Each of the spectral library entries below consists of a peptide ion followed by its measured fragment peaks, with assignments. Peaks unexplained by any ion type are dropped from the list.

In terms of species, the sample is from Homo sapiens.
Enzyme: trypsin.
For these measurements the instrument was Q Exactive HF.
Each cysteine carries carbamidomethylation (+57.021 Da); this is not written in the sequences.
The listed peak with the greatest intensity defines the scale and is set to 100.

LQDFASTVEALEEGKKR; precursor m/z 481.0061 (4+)
1059.573  13.0% (y9)
930.525  26.1% (y8)
859.496  30.8% (y7)
746.415  66.7% (y6)
728.399  8.9% (y6-H2O)
673.868  7.9% (y12²⁺)
617.373  67.3% (y5)
579.824  39.7% (y10²⁺)
530.293  100.0% (y9²⁺)
521.287  68.0% (y9-H2O²⁺)
488.331  47.0% (y4)
465.770  65.4% (y8²⁺)
430.253  34.1% (y7²⁺)
373.712  11.6% (y6²⁺)
364.705  12.5% (y6-H2O²⁺)
357.176  26.4% (b3)
334.139  11.3% (int. DFA)
300.155  8.8% (int. VEA)
263.104  27.8% (int. DF)
244.092  12.0% (int. QD)
242.150  26.1% (b2)
235.107  36.3% (int. DF-CO)
229.118  9.0% (int. VE)
224.138  7.0% (b2-H2O)
201.123  24.9% (int. TV)
201.087  15.3% (int. EA)
185.128  12.8% (int. AL)
183.076  11.0% (int. EA-H2O)
175.120  48.5% (y1)
173.128  24.3% (int. TV-CO)
173.091  11.3% (int. EA-CO)
157.134  25.0% (int. AL-CO)
120.081  50.5% (F immonium)
102.055  22.1% (E immonium)
How sure: 99%

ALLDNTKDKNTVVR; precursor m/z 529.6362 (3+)
959.576  5.8% (y8)
831.460  27.8% (y7)
814.436  4.9% (y7-NH3)
716.441  21.7% (y6)
701.885  63.9% (y12²⁺)
692.877  16.6% (y12-H2O²⁺)
645.345  42.2% (y11²⁺)
636.827  20.0% (y11-NH3²⁺)
636.333  7.6% (y11-H2O²⁺)
588.341  32.7% (y5)
587.827  21.7% (y10²⁺)
579.318  8.8% (y10-NH3²⁺)
274.187  7.2% (y2)
201.123  4.6% (int. TV)
185.129  34.4% (b2)
175.119  44.9% (y1)
157.134  100.0% (a2)
How sure: 99%

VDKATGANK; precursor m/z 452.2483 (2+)
804.420  18.5% (y8)
787.407  2.2% (y8-NH3)
689.396  17.9% (y7)
672.373  2.4% (y7-NH3)
561.299  50.1% (y6)
544.273  3.5% (y6-NH3)
543.287  6.5% (y6-H2O)
490.263  33.1% (y5)
443.241  3.3% (p-H2O²⁺)
414.233  7.8% (b4)
402.717  17.6% (y8²⁺)
396.225  6.4% (b4-H2O)
389.213  14.2% (y4)
345.200  20.9% (y7²⁺)
344.156  2.4% (int. TGAN)
336.686  10.9% (y7-NH3²⁺)
332.194  2.7% (y3)
315.165  6.5% (y3-NH3)
301.149  2.4% (int. ATGA)
261.156  10.3% (y2)
244.129  19.0% (y2-NH3)
230.114  2.1% (int. ATG)
215.102  13.4% (b2)
212.101  1.6% (int. ATG-H2O)
200.139  1.9% (int. KA)
187.107  10.6% (a2)
147.113  12.6% (y1)
130.087  12.6% (y1-NH3)
129.102  100.0% (y1-H2O)
How sure: 99%

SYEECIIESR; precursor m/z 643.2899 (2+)
1035.477  33.3% (y8)
1017.469  10.6% (y8-H2O)
906.435  33.1% (y7)
777.383  26.2% (y6)
617.358  19.0% (y5)
504.278  22.3% (y4)
391.192  13.6% (y3)
380.143  3.4% (b3)
262.151  20.7% (y2)
251.102  21.0% (b2)
223.108  100.0% (a2)
175.119  11.7% (y1)
136.075  6.1% (Y immonium)
102.056  2.8% (E immonium)
How sure: 99%